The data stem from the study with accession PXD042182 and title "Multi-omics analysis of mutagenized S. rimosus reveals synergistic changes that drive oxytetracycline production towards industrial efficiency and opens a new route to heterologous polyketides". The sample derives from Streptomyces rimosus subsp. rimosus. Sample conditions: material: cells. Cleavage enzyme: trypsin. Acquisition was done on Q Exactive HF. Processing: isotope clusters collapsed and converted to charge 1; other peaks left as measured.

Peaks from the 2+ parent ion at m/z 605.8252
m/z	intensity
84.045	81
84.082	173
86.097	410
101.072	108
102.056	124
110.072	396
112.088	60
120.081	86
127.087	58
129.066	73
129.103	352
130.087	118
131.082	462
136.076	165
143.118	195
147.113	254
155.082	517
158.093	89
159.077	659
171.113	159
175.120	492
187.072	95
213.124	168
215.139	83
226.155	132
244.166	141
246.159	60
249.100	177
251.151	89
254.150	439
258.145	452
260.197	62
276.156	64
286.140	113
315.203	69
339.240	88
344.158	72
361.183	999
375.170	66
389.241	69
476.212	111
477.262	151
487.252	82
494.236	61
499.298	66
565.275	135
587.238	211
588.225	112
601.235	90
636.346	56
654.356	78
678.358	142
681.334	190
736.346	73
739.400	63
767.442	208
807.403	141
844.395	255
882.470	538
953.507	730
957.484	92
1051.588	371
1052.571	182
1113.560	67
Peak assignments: {"147.113": "y1", "276.156": "y2", "389.241": "y3", "654.356": "y5", "767.442": "y6", "882.470": "y7", "953.507": "y8", "477.262": "y8²⁺", "1052.571": "y9", "159.077": "b2", "258.145": "b3", "129.103": "y1-H2O", "130.087": "y1-NH3", "636.346": "y5-H2O", "131.082": "a2", "286.140": "internal VAD", "494.236": "internal DLQH", "84.045": "immonium E-H2O", "84.082": "immonium K-NH3", "86.097": "immonium L/I", "101.072": "immonium Q", "102.056": "immonium E", "110.072": "immonium H"}
Suggested sequence: SAVADLQHLEK (very strong)
Elemental formula: C52H87N15O18
Calculated monoisotopic mass: 1209.6354 Da
Explained intensity: 46%
Bonds covered: 8 of 10
Protein match: NAD-specific glutamate dehydrogenase (gdhB2, A0ABY3Z564)
Protein positions: 579-589
Taxon: Streptomyces rimosus
Neutral mass: 1209.636 Da
Residues the ladder does not order: S1-A2, Q7-H8